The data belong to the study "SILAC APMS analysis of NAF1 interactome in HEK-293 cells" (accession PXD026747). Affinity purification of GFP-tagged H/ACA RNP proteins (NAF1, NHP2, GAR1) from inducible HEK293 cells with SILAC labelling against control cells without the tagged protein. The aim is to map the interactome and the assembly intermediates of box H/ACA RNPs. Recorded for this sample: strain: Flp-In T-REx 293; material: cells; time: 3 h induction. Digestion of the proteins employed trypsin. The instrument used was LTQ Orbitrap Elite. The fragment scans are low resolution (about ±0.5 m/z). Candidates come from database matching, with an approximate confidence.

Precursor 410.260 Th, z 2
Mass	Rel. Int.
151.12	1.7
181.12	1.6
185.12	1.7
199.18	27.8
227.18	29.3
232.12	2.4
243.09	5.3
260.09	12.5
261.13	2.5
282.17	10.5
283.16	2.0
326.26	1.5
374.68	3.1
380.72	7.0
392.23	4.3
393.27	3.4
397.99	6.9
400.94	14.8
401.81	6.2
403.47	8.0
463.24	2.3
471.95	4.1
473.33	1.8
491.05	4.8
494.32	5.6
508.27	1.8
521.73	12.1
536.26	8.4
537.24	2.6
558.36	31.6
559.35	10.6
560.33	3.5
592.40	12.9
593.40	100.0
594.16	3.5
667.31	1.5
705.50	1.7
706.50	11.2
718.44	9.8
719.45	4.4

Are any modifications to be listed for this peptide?
Yes; a SILAC label on K7.

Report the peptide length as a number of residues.
7 amino acid residues.

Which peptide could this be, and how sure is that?
ILVDVEK[Label:2H(4)] (prob. 95%)

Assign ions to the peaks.
y5 = 593.40; b2 = 227.18; a2 = 199.18; y6 = 706.50; y4 = 494.32